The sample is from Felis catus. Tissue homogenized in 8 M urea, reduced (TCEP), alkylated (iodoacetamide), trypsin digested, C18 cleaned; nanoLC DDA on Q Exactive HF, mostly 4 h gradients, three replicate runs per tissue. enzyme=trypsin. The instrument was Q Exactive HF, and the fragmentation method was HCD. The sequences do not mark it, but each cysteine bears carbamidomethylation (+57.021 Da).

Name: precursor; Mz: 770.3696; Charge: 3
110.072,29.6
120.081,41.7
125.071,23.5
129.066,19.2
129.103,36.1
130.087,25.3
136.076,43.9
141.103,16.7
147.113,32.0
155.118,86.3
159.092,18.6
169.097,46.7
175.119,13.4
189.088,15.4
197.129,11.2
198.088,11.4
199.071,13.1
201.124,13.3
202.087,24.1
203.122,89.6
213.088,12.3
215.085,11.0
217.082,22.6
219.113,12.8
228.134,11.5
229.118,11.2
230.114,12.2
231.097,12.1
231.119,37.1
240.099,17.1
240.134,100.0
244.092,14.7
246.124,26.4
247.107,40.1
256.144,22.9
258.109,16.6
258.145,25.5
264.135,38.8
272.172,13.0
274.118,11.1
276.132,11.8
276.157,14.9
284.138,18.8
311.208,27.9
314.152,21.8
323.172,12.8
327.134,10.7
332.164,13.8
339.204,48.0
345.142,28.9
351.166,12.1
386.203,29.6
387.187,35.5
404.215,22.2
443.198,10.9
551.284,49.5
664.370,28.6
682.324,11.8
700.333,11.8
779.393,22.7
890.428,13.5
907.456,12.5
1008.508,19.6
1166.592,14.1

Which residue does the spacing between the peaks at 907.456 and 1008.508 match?
The match is threonine (T): gap 101.052, residue mass 101.048.

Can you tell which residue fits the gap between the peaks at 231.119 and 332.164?
With a residue mass of 101.048, threonine (T) matches the gap of 101.045.

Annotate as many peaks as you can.
* 240.134 = internal PAA
* 203.122 = a2
* 551.284 = y4
* 339.204 = internal PAAV
* 120.081 = F immonium
* 231.119 = b2
* 129.103 = y1-H2O
* 387.187 = y3-NH3
* 147.113 = y1
* 386.203 = y3-H2O
* 345.142 = internal SEQ
* 664.370 = y5
* 258.145 = y2-H2O
* 130.087 = y1-NH3
* 779.393 = y6
* 404.215 = y3
* 314.152 = b3-H2O
* 1008.508 = y8
* 276.157 = y2
* 332.164 = b3
* 890.428 = y7-NH3
* 907.456 = y7
* 682.324 = b7-H2O
* 700.333 = b7
* 443.198 = b4-H2O
* 327.134 = internal SEQ-H2O

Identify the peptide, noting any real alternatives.
1. VMTEPAAVSEQSATQDLFQEK: high